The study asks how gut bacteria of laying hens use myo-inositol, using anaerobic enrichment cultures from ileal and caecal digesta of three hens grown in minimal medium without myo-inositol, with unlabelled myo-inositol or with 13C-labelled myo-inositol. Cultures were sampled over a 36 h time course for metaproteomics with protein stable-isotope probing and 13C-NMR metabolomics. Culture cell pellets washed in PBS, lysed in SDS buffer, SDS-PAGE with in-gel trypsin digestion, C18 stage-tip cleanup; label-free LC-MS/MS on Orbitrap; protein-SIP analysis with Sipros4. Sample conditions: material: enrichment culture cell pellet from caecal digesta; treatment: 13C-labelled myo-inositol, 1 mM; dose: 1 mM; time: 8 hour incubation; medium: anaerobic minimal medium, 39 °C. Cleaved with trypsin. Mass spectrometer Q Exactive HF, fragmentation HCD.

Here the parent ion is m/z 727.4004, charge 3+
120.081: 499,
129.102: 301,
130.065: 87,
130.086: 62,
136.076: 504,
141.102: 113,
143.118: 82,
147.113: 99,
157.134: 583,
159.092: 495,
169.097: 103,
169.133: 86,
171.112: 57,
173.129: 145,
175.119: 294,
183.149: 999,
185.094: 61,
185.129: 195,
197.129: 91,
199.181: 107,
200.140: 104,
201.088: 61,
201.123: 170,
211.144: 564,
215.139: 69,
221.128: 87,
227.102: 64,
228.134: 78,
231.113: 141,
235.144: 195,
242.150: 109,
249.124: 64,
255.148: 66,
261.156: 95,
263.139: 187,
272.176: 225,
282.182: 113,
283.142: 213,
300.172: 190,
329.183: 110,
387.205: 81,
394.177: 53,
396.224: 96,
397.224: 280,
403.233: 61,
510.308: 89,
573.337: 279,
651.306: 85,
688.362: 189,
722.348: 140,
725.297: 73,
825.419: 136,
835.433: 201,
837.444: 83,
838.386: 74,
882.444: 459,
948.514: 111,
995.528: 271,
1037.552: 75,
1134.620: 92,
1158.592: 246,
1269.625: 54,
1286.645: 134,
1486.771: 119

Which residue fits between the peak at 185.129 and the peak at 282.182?
The difference is 97.053, which corresponds to proline (P), residue mass 97.053.

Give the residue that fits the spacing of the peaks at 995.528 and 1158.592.
The gap equals 163.064 and corresponds to tyrosine (Y), which has a residue mass of 163.063.

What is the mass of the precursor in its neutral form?
The m/z less the proton mass (1.00728), all multiplied by 3, is 2179.179 Da.

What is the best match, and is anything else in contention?
ALPLWLSLQYLGHDGIVER
Reliability: 99%

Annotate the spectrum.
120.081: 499 ?,
129.102: 301 ?,
130.065: 87 ?,
130.086: 62 ?,
136.076: 504 immonium Y,
141.102: 113 ?,
143.118: 82 ?,
147.113: 99 ?,
157.134: 583 a2,
159.092: 495 immonium W,
169.097: 103 ?,
169.133: 86 ?,
171.112: 57 ?,
173.129: 145 ?,
175.119: 294 y1,
183.149: 999 ?,
185.094: 61 ?,
185.129: 195 b2,
197.129: 91 ?,
199.181: 107 ?,
200.140: 104 ?,
201.088: 61 ?,
201.123: 170 ?,
211.144: 564 ?,
215.139: 69 ?,
221.128: 87 ?,
227.102: 64 ?,
228.134: 78 ?,
231.113: 141 ?,
235.144: 195 ?,
242.150: 109 ?,
249.124: 64 ?,
255.148: 66 ?,
261.156: 95 ?,
263.139: 187 ?,
272.176: 225 ?,
282.182: 113 b3,
283.142: 213 ?,
300.172: 190 ?,
329.183: 110 internal-SLQ,
387.205: 81 internal-WLS,
394.177: 53 ?,
396.224: 96 ?,
397.224: 280 internal-PLW,
403.233: 61 y3,
510.308: 89 internal-LPLW,
573.337: 279 y5,
651.306: 85 ?,
688.362: 189 y6,
722.348: 140 ?,
725.297: 73 ?,
825.419: 136 y7,
835.433: 201 ?,
837.444: 83 ?,
838.386: 74 ?,
882.444: 459 y8,
948.514: 111 ?,
995.528: 271 y9,
1037.552: 75 ?,
1134.620: 92 ?,
1158.592: 246 y10,
1269.625: 54 y11-NH3,
1286.645: 134 y11,
1486.771: 119 y13